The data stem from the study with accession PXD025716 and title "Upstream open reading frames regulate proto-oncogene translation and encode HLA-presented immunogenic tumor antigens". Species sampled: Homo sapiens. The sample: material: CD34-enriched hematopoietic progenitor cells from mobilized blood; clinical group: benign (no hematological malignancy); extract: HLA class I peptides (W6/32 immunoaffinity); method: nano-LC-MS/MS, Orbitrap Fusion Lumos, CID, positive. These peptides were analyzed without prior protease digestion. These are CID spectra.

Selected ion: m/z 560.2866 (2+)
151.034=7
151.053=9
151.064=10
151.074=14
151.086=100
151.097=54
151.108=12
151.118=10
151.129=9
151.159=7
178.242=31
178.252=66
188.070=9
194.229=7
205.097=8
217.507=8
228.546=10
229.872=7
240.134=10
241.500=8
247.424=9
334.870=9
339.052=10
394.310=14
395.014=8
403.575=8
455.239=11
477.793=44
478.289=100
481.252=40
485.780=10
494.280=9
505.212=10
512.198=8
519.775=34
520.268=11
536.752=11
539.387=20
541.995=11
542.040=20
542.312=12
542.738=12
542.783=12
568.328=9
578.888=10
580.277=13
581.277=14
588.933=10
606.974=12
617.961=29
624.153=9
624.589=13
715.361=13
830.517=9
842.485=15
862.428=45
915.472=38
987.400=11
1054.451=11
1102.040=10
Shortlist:
* ASVFM[+15.9949]LHIW: 99%
Molecular formula: C54H78N12O12S
Precursor error: +0.3 ppm
Matched intensity: 16%
Cleavages seen: 6 of 8
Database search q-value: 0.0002
Protein match: Protein transport protein Sec61 subunit beta (SEC61B, P60468)
Protein's organism: Homo sapiens
Observed mass: 1118.559 Da
Residues the ladder does not order: A1-S2, H7-I8
Fragment matches: y1 (205.097); b3-H2O (240.134); y3 (455.239); y7 2+ (481.252); y4 (568.328); y5 (715.361); y6 (862.428); b8 (915.472)